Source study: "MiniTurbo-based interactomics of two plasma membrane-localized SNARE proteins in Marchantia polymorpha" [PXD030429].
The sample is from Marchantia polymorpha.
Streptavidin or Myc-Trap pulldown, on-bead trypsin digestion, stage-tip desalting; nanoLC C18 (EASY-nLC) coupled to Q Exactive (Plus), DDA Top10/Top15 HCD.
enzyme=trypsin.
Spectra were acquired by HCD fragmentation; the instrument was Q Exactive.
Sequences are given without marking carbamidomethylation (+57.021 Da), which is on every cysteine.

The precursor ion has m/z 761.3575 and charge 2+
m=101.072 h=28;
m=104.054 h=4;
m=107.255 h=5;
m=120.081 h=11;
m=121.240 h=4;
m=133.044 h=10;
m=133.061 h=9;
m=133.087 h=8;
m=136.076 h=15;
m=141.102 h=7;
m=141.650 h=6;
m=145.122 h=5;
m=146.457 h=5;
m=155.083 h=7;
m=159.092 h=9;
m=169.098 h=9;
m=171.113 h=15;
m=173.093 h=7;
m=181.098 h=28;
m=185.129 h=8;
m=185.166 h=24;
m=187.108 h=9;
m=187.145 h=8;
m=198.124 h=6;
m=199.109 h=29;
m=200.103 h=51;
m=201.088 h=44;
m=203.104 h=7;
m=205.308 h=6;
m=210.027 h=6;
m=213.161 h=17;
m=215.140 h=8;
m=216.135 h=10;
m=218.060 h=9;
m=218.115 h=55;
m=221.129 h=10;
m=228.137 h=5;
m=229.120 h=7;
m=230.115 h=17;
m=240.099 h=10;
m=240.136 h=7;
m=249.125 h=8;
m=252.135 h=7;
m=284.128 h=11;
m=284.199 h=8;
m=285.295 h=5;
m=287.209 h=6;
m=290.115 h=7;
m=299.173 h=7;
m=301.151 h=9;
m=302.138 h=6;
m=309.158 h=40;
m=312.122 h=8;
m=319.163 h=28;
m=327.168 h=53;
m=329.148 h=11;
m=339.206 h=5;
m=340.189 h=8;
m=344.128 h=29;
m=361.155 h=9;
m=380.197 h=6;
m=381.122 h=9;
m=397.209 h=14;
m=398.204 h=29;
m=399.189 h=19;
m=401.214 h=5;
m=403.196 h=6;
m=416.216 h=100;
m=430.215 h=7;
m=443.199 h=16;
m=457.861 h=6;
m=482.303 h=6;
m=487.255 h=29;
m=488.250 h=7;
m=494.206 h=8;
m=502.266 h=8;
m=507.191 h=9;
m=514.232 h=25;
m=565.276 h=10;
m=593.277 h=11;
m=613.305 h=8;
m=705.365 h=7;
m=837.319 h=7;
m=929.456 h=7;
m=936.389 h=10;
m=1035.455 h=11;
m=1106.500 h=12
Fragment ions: y_2 +QA 218.115 | y_3 +T 319.163 | y_4 +P 416.216 | y_5 +A 487.255 | y_9 929.456 | b_2 +VL 213.161 | b_4 +GC 430.215 | b_5 +Y 593.277 | b_8 +PMD 936.389 | b_9 +V 1035.455 | b_10 +A 1106.500 | y_2-H2O 200.103 | y_2-NH3 201.088 | y_3-H2O 301.151 | y_3-NH3 302.138 | y_4-H2O 398.204 | y_4-NH3 399.189 | a_2 185.166 | int(PTQ-H2O) 309.158 | int(PTQ) 327.168 | int(PMD) 344.128 | int(GCY) 381.122 | int(PMDV) 443.199 | int(LGCY) 494.206 | int(YPMD) 507.191 | int(PMDVA) 514.232 | immonium Q 101.072 | immonium M 104.054 | immonium C(cam) 133.044 | immonium Y 136.076
Assignment: VLGCYPMDVAPTQA
How sure: near certain, 99%
Calculated mass: 1520.7003 Da; Error: +0.1 ppm; Bond coverage: 8 of 13; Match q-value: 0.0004; Precursor neutral mass: 1520.700 Da; Stretches of unproven order: V1-L2, G3-C4, P6-D8, Q13-A14